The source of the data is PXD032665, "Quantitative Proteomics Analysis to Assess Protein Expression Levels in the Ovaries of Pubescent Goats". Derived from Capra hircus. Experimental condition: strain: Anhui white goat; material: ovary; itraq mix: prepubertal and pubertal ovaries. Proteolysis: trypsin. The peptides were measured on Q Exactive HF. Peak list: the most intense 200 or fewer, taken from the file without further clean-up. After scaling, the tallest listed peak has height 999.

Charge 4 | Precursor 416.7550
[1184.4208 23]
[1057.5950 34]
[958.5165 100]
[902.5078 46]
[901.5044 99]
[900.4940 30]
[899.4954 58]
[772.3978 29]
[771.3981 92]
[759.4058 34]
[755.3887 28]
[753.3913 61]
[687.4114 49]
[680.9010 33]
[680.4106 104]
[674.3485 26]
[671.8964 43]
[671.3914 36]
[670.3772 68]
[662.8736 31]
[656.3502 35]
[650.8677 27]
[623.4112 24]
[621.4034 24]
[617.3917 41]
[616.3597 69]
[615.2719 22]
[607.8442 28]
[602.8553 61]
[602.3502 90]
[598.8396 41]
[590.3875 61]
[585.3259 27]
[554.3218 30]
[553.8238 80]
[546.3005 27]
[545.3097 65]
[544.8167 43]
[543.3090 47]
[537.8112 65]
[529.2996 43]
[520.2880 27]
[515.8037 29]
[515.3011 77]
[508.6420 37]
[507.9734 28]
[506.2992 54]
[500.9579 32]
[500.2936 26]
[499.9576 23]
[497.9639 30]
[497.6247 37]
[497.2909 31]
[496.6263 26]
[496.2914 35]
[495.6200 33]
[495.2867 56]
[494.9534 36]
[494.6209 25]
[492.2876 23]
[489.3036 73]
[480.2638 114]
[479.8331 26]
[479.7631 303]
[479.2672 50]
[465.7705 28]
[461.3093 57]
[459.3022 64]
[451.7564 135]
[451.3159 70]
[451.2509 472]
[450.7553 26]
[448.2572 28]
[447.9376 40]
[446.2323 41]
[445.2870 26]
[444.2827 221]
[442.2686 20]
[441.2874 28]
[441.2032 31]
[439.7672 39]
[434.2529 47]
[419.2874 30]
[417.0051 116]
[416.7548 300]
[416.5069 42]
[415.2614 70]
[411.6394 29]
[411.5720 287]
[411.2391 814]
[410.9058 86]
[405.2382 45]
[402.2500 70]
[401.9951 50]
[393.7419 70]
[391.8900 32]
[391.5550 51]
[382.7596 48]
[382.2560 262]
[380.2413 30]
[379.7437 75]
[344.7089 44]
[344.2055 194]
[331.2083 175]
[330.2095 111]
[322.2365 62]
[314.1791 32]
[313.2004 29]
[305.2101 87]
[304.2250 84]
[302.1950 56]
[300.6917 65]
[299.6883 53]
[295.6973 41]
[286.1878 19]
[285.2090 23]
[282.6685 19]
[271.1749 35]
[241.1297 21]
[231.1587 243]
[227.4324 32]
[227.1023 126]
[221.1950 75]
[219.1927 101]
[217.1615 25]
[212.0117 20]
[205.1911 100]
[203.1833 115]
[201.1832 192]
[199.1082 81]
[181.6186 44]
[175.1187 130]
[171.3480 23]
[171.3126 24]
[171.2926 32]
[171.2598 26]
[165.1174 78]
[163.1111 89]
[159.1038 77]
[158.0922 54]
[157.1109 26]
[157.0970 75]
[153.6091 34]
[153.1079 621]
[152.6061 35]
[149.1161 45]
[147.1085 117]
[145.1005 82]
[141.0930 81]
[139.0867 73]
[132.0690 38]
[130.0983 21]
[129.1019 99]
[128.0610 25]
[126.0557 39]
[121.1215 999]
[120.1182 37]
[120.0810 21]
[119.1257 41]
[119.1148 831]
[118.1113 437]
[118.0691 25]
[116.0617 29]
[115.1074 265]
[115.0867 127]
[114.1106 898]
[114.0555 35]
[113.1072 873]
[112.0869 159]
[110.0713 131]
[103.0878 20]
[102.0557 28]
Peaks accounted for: 451.3159 y1, 382.2560 y4^2, 439.7672 y5^2, 489.3036 y6^2, 553.8238 y7^2, 602.3502 y8^2, 461.3093 b1, 231.1587 b1^2, 687.4114 b3, 344.2055 b3^2, 393.7419 b4^2, 901.5044 b5, 451.2509 b5^2, 958.5165 b6, 479.7631 b6^2, 1057.5950 b7, 529.2996 b7^2, 405.2382 b8^3, 590.3875 y2-NH3, 295.6973 y2-NH3^2, 544.8167 y7-H2O^2, 545.3097 y7-NH3^2, 271.1749 b2-NH3^2, 670.3772 b3-NH3, 520.2880 b7-H2O^2, 598.8396 b8-NH3^2, 416.7548 precursor^4, 102.0557 imm. E, 112.0869 imm. R-NH3, 305.2101 intact tag, 113.1072 reporter, 114.1106 reporter, 115.1074 reporter, 118.1113 reporter, 119.1148 reporter, 120.1182 reporter, 121.1215 reporter, 344.7089 b3^2 13C, 382.7596 y4^2 13C, 417.0051 precursor^4 13C, 451.7564 b5^2 13C, 480.2638 b6^2 13C, 554.3218 y7^2 13C, 602.8553 y8^2 13C, 902.5078 b5 13C
Interpretation: (+304.21)-RPEVDGVRK(+304.21)
Assignment confidence: 0.99
Molecular formula: C58[13C]14H126N22[15N]2O20
Calculated monoisotopic mass: 1662.9991 Da
Precursor mass error: -4.9 ppm
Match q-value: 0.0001
Order not fixed by the main ion series: none